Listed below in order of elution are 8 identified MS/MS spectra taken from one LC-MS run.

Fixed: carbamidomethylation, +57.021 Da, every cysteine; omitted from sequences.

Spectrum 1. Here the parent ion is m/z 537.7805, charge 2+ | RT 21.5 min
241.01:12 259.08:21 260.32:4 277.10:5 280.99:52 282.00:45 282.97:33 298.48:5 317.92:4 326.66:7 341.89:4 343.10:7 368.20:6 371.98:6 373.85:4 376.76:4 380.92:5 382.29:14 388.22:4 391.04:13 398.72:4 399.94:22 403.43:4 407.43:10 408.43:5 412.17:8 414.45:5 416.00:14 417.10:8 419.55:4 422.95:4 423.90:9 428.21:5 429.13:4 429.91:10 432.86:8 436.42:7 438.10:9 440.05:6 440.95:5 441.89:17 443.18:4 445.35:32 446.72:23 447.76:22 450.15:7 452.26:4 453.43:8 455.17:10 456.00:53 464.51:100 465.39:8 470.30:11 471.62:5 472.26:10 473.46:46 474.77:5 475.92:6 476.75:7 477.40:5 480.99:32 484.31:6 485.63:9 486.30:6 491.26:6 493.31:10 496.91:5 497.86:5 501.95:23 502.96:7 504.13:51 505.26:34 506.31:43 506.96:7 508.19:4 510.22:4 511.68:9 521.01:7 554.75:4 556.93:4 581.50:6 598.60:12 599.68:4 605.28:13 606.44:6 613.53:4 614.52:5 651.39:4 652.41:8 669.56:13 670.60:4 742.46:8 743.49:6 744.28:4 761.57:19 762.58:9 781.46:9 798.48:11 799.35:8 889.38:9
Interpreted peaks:
- 277.10: y2
- 388.22: y3-H2O
- 445.35: y7++
- 453.43: b4-NH3
- 464.51: b8++
- 470.30: b4
- 477.40: y4
- 480.99: y8++
- 581.50: b5-NH3
- 598.60: b5
- 599.68: b5 isotope
- 605.28: y5
- 606.44: y5 isotope
- 669.56: b6
- 670.60: b6 isotope
- 761.57: y6
- 762.58: y6 isotope
- 798.48: b7
Leading candidate: NAKRKAEEE
Certainty: 99%
Modifications: none
Chemical formula: C43H75N15O17
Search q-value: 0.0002
Protein: Eukaryotic translation initiation factor 4 gamma (tif471, Q10475)

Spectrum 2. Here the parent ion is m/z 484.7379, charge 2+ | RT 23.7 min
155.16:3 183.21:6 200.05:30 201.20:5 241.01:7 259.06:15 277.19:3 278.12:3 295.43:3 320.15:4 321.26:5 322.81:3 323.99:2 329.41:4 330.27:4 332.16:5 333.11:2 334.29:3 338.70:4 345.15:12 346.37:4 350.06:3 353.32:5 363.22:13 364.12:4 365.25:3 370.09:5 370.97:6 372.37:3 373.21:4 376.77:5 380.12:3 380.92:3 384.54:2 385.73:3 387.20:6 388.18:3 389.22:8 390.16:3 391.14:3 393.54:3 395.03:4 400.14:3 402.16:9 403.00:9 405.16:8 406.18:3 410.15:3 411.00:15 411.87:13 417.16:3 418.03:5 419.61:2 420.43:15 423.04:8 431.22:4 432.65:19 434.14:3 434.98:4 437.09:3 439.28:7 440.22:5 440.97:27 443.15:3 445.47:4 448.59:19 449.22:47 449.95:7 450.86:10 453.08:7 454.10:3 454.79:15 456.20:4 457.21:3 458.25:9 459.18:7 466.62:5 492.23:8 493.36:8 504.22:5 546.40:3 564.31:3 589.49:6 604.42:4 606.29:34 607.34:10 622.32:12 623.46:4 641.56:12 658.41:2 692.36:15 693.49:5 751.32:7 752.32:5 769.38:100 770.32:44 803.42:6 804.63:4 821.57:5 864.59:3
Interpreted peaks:
- 200.05: b2
- 259.06: y2-H2O
- 277.19: y2
- 345.15: b3-H2O
- 363.22: b3
- 364.12: b3 isotope
- 387.20: y3-H2O
- 405.16: y3
- 406.18: y3 isotope
- 449.22: y7++
- 492.23: y4
- 564.31: b5
- 606.29: y5
- 607.34: y5 isotope
- 692.36: b6
- 693.49: b6 isotope
- 751.32: y6-H2O
- 769.38: y6
- 770.32: y6 isotope
- 803.42: b7-H2O
Leading candidate: AKYNSKEE
Certainty: 99%
Modifications: none
Chemical formula: C41H65N11O16
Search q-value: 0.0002
Protein: Uncharacterized protein C458.02c (SPAC458.02c, Q9P3W6)

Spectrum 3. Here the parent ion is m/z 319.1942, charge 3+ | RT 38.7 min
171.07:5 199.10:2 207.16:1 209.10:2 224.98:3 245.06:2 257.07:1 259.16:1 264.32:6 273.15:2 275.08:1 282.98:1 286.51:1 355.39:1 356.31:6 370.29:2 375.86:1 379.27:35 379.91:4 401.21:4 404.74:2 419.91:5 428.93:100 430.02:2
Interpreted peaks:
- 171.07: a2
- 356.31: b6++
- 379.27: y6++
- 401.21: y3
- 419.91: y7-H2O++
- 428.93: y7++
Leading candidate: VVRSLRPE
Certainty: 99%
Modifications: none
Chemical formula: C41H74N14O12
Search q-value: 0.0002
Protein: Probable ketol-acid reductoisomerase, mitochondrial (ilv5, P78827)

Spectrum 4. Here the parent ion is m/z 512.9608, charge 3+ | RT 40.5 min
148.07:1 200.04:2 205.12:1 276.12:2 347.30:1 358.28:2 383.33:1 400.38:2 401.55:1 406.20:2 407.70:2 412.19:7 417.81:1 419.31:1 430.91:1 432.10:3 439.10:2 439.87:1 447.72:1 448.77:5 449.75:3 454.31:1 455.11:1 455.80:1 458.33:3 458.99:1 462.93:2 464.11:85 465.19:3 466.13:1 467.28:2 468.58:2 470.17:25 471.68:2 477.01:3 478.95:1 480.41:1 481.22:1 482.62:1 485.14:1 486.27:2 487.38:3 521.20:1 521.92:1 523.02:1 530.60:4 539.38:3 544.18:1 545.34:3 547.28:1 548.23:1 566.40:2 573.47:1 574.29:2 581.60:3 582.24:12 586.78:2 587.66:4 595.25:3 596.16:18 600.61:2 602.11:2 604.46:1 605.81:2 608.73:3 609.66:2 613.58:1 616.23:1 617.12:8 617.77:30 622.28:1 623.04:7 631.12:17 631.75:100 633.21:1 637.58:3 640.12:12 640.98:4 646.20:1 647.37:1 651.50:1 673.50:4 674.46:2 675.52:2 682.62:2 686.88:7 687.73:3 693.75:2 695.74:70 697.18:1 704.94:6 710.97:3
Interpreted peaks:
- 358.28: b6++
- 464.11: b12+++
- 539.38: b9++
- 596.16: b10++
- 631.75: b11++
- 695.74: b12++
Leading candidate: VARTMRFKSLAKE
Certainty: 99%
Modifications: none
Chemical formula: C67H117N21O18S
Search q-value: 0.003
Protein: Large ribosomal subunit protein uL11A (rpl1201, P0CT83)

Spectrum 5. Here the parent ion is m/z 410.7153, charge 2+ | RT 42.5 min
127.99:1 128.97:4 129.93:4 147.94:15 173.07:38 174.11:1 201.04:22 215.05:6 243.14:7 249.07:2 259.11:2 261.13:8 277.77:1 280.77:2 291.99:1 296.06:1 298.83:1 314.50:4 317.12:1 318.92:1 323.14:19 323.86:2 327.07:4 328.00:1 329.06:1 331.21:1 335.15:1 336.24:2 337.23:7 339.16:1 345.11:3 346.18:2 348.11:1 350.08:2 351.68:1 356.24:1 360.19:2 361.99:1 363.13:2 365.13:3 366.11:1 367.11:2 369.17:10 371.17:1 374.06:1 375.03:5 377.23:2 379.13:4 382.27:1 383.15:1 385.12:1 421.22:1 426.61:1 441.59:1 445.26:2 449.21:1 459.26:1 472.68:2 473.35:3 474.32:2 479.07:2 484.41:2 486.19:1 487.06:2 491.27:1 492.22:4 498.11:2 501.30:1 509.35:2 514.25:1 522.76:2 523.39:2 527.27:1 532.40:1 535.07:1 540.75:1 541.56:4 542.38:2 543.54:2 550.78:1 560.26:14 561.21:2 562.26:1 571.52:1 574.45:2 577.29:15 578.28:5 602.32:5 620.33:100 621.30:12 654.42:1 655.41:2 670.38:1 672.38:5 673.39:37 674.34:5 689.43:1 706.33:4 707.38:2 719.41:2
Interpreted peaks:
- 147.94: y1
- 173.07: a2
- 201.04: b2
- 243.14: y2-H2O
- 261.13: y2
- 360.19: y6++
- 492.22: y4
- 560.26: b5
- 561.21: b5 isotope
- 602.32: y5-H2O
- 620.33: y5
- 621.30: y5 isotope
- 673.39: b6
- 674.34: b6 isotope
- 719.41: y6
Leading candidate: TVKACLE
Certainty: 99%
Modifications: only the fixed ones
Chemical formula: C34H61N9O12S
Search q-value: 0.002
Protein: 3-isopropylmalate dehydrogenase (leu1, P18869)

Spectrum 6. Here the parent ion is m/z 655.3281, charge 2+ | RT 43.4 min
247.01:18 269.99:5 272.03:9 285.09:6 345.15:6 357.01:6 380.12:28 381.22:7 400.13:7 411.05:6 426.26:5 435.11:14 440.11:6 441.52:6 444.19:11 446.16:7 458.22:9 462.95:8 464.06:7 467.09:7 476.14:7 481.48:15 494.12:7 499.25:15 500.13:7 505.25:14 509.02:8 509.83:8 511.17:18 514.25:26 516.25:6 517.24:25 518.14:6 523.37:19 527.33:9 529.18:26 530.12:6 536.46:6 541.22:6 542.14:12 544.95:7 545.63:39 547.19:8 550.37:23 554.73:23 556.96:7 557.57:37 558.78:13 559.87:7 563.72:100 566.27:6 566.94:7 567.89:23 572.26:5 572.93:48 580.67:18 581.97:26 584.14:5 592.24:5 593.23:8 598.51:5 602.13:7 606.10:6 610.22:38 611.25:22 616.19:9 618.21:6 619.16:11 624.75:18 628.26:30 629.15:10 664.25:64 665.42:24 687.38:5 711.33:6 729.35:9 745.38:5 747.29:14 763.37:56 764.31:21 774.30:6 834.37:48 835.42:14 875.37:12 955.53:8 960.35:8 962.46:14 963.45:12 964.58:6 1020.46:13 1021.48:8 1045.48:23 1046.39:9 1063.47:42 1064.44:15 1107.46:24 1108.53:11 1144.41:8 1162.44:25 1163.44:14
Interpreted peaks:
- 247.01: y2
- 272.03: b3-H2O
- 435.11: y4
- 476.14: b5
- 529.18: b6-H2O
- 530.12: b6-H2O isotope
- 547.19: b6
- 618.21: a7
- 628.26: b7-H2O
- 629.15: b7-H2O isotope
- 664.25: y6
- 665.42: y6 isotope
- 729.35: b8-H2O
- 745.38: y7-H2O
- 747.29: b8
- 763.37: y7
- 764.31: y7 isotope
- 834.37: y8
- 835.42: y8 isotope
- 875.37: b9
- 962.46: b10
- 963.45: y9
- 964.58: y9 isotope
- 1020.46: y10
- 1021.48: y10 isotope
- 1045.48: b11-H2O
- 1063.47: b11
- 1064.44: b11 isotope
- 1107.46: y11
- 1108.53: y11 isotope
- 1144.41: b12-H2O
- 1162.44: b12
- 1163.44: b12 isotope
Leading candidate: TTSGEAVTKSTVE
Certainty: 99%
Modifications: none
Chemical formula: C53H92N14O24
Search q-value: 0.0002
Protein: Cell fusion protein cfr1 (cfr1, Q92357)

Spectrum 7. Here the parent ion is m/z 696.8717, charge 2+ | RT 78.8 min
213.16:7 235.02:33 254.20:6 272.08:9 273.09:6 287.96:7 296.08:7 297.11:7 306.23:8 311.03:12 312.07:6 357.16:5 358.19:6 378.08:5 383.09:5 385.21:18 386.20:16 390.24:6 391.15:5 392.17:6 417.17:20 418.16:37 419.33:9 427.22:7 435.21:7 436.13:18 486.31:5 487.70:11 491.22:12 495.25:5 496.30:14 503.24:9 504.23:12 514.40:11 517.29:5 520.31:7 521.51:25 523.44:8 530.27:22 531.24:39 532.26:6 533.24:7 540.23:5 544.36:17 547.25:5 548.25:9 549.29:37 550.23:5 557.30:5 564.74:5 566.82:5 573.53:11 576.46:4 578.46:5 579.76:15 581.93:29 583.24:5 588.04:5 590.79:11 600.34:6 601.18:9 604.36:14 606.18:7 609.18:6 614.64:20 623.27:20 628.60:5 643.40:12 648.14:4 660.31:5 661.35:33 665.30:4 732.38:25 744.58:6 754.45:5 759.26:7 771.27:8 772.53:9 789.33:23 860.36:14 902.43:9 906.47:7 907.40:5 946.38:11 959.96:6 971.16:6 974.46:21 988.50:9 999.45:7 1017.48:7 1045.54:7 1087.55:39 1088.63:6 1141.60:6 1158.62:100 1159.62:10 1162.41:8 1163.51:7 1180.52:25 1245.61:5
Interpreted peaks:
- 213.16: b2
- 235.02: y2
- 358.19: b3-H2O
- 487.70: b8++
- 491.22: b4
- 533.24: y5
- 544.36: b9++
- 579.76: b10++
- 590.79: y10++
- 604.36: b5
- 623.27: b11++
- 661.35: y6
- 732.38: b6
- 789.33: y7
- 860.36: b7
- 902.43: y8
- 974.46: b8
- 999.45: y9-H2O
- 1017.48: y9
- 1087.55: b9
- 1088.63: b9 isotope
- 1141.60: b10-NH3
- 1158.62: b10
- 1159.62: b10 isotope
- 1180.52: y10
- 1245.61: b11
Leading candidate: IVYDLQKNLASE
Certainty: 99%
Modifications: none
Chemical formula: C62H101N15O21
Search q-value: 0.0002
Protein: Protein hob1 (hob1, O74352)

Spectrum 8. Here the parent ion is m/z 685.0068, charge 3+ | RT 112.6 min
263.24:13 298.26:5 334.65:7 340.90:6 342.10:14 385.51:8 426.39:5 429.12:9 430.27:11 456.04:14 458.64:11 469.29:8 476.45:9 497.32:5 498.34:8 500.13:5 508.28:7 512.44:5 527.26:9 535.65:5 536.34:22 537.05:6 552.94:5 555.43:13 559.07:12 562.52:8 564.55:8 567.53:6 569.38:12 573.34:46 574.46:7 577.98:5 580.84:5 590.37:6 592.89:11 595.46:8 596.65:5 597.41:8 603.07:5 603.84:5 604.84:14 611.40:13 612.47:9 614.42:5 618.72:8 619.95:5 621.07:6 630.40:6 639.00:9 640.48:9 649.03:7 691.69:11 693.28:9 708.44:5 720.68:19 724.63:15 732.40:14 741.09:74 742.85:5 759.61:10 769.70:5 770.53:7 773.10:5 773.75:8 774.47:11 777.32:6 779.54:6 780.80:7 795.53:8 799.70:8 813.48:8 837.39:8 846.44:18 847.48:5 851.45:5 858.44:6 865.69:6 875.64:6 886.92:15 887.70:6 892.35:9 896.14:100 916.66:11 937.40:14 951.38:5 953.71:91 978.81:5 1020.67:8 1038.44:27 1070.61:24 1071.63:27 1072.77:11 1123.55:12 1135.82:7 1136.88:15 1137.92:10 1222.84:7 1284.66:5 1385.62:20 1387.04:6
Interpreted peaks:
- 263.24: y2
- 385.51: b7++
- 508.28: b9++
- 559.07: b10++
- 569.38: b5
- 573.34: y5
- 574.46: y5 isotope
- 639.00: b11++
- 640.48: a6
- 741.09: b13++
- 777.32: y7
- 846.44: b15++
- 896.14: b16++
- 916.66: b8
- 937.40: y8
- 953.71: b17++
- 1038.44: y9
- 1284.66: y11
- 1385.62: y12
Leading candidate: NKNVLVTFVTCGFPNVDE
Certainty: 99%
Modifications: only the fixed ones
Chemical formula: C91H141N23O29S
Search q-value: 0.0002
Protein: Tryptophan synthase (trp2, O13831)

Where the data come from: The sample is from Schizosaccharomyces pombe OY26. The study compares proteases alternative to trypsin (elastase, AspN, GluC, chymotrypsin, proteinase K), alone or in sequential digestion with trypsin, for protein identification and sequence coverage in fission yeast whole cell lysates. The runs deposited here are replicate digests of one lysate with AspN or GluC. Conditions of this sample: strain: oy26; material: whole cell lysate; extract: in-gel digest with GluC. The sample was digested using Glu-C. MS2 spectra: CID, acquired on LTQ Orbitrap Elite. Expect fragment mass errors of up to 0.5 m/z.